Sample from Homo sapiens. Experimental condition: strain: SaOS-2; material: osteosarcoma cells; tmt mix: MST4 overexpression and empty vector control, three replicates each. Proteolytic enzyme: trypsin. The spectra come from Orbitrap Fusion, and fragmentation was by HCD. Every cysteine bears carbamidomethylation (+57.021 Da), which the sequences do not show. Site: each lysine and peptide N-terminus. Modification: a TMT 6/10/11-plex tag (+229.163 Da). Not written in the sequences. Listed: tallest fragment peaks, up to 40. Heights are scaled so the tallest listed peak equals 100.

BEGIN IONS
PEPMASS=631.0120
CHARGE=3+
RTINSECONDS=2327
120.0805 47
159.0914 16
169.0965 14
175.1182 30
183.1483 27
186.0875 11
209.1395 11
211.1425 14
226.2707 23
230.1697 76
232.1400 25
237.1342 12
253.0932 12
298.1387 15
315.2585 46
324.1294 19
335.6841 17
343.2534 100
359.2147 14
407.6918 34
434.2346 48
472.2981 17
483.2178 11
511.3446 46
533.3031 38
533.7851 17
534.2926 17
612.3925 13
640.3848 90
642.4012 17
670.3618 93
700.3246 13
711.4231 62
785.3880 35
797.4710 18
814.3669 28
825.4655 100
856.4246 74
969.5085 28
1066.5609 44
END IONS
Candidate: IPAEANPLADHVSATR 0.99
Formula: C79[13C]4H136N23[15N]O26 | Calculated monoisotopic mass: 1890.0162 Da | Share of listed intensity explained: 82% | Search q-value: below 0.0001 | Organism: Homo sapiens
Assignments: 169.0965 is int PA, 175.1182 is y1, 183.1483 is int PL-CO, 186.0875 is int AN, 209.1395 is int HV-CO, 211.1425 is int PL, 230.1697 is intact tag, 237.1342 is int HV, 253.0932 is int DH, 298.1387 is int PAE, 315.2585 is a1, 324.1294 is int ADH, 335.6841 is y6(2+), 343.2534 is b1, 434.2346 is y4, 483.2178 is int PAEAN, 511.3446 is b3, 533.3031 is y5, 533.7851 is y10(2+), 612.3925 is a4, 640.3848 is b4, 670.3618 is y6, 711.4231 is b5, 785.3880 is y7, 797.4710 is a6, 825.4655 is b6, 856.4246 is y8, 969.5085 is y9, 1066.5609 is y10